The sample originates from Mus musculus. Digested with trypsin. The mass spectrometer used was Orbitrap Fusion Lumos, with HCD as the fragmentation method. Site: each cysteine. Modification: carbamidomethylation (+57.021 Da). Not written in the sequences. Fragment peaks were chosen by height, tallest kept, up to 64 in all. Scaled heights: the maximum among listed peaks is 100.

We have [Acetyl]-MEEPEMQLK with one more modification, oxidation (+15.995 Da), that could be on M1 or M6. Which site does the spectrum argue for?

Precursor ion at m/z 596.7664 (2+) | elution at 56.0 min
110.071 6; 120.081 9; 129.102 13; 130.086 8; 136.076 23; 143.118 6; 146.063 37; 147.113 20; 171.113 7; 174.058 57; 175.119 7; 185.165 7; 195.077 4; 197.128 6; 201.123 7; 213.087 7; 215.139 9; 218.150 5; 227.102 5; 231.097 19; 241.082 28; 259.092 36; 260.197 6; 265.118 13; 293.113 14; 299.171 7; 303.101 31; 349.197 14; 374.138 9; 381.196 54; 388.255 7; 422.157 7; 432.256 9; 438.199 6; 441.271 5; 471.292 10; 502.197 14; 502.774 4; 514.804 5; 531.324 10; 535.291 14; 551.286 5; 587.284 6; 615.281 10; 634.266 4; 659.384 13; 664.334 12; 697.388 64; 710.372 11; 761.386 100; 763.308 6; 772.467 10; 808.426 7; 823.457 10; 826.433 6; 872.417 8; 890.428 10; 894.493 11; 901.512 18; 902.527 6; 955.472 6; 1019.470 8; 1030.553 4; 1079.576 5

The modification must be on M6, not on M1, to fit b1 at 174.058, y6^2 at 381.196 and y6 at 761.386. Site: M6. Peptide: [Acetyl]-MEEPEM[Oxidation]QLK.

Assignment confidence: 0.99
Labelled peaks:
  129.102 y1-H2O
  130.086 y1-NH3
  146.063 a1
  147.113 y1
  174.058 b1
  227.102 internal EP
  231.097 internal EE-CO
  241.082 internal EE-H2O
  259.092 internal EE
  260.197 y2
  303.101 b2
  349.197 y6-CH4SO^2
  374.138 internal PEM[Oxidation]
  381.196 y6^2
  388.255 y3
  471.292 y4-CH4SO
  502.197 internal PEM[Oxidation]Q
  535.291 y4
  615.281 internal PEM[Oxidation]QL
  664.334 y5
  697.388 y6-CH4SO
  761.386 y6
  826.433 y7-CH4SO
  872.417 y7-H2O
  890.428 y7
  955.472 y8-CH4SO
  1019.470 y8